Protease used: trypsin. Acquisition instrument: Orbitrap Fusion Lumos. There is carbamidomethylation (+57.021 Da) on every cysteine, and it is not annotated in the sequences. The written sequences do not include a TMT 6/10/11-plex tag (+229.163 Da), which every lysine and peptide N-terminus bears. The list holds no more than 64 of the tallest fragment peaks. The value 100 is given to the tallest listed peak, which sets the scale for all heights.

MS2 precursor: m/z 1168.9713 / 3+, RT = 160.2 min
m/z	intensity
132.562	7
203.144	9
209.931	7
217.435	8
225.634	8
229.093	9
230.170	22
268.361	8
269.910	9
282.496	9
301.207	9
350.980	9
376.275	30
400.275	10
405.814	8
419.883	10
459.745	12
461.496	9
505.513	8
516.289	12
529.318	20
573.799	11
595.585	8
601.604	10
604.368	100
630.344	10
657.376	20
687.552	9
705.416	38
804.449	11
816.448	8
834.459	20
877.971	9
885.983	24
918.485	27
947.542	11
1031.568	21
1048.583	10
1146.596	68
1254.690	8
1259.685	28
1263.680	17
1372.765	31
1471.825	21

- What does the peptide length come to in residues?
  29 residues in total.

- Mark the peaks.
  604.368 y3+, 1146.596 b9+, 705.416 y4+, 1372.765 b11+, 376.275 y1+, 1259.685 b10+, 918.485 b7+, 230.170 whole tag, 1471.825 b12+, 1031.568 b8+, 657.376 b4+, 834.459 y5+, 529.318 b3+, 1263.680 y9+, 516.289 y7-NH3++, 947.542 y6+, 804.449 b5+, 400.275 b2+, 1048.583 y7+, 229.093 int(NN), 301.207 b1+, 816.448 y5-H2O+

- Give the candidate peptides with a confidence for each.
  1. AVEQFGGIDILVNNASAISLTNTLETPMK [99%]

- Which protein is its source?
  Hydroxysteroid dehydrogenase-like protein 2 (HSDL2, A0ABI7WWQ2), residues 90 to 118.

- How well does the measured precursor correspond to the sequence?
  With a calculated m/z of 1168.9723, the error comes to -0.9 ppm.

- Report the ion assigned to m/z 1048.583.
  It is y7+ at m/z 1048.583: the last 7 residues (TLETPMK), charge 1+.

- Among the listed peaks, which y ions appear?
  y1, y3, y4, y5, y6, y7 and y9.